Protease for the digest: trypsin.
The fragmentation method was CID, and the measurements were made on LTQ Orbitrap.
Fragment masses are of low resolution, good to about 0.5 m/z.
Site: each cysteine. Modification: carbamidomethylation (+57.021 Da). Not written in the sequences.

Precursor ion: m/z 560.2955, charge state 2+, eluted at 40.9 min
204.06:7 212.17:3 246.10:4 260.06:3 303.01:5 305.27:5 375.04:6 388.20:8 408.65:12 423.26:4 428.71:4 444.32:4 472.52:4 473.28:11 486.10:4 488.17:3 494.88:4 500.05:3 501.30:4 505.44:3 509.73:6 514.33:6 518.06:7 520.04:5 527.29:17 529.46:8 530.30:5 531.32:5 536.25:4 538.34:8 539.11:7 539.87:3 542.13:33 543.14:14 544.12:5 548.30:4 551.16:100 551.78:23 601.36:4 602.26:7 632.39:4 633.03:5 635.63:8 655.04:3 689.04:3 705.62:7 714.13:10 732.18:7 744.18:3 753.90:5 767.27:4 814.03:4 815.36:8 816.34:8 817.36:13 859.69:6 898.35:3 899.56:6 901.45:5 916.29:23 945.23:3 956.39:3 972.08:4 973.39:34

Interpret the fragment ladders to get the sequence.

At charge 2+, a precursor m/z of 560.2955 gives a neutral mass of 1118.576 Da.

From a start of water plus a proton (19.018), the y ions read from the C-terminal end:
y2 260.06: +241.04 = a gap (could be K/Q + L/I, in either order)
y3 388.20: +128.14 = K/Q
y4 501.30: +113.10 = L/I
y5 602.26: +100.96 = T
y7 817.36: +215.10 = a gap (could be K/Q + S, or N + T, in either order)
y8 916.29: +98.93 = V
Beyond the last y ion, up to the whole peptide (MH+): 203.29 = unidentified residues

Beginning at a proton (1.007), read the b ions from the N-terminus:
b ion 204.06: +203.05 = unidentified residues
b ion 303.01: +98.95 = V
b ion 518.06: +215.05 = a gap (could be K/Q + S, or N + T, in either order)
b ion 732.18: +214.12 = a gap (could be D + V, or L/I + T, in either order)
b ion 973.39: +241.21 = a gap (could be K/Q + L/I, in either order)
Subtract the last b ion from the whole peptide (MH+, less water): 128.18 = K/Q

The complement of y 260.06 lies 112.86 from b 973.39: L/I

Putting the steps together: {203.05}V{215.05}TL(K/Q)L(K/Q). This is not a full sequence. L = Leu or Ile.

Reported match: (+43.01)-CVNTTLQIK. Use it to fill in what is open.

203.05: (+43.01)-C(+57.02), 203.036 by calculation
215.05: NT, 215.091 by calculation
Whole peptide: calculated 1118.575 Da, measured 1118.576.

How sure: fairly confident
Peaks accounted for: 551.16 (parent-18^2+); 973.39 (b8); 916.29 (y8); 817.36 (y7); 714.13 (b6-18); 388.20 (y3); 204.06 (b1); 518.06 (b4); 732.18 (b6); 602.26 (y5); 303.01 (b2); 501.30 (y4); 898.35 (y8-18); 500.05 (b4-18); 956.39 (b8-17); 260.06 (y2)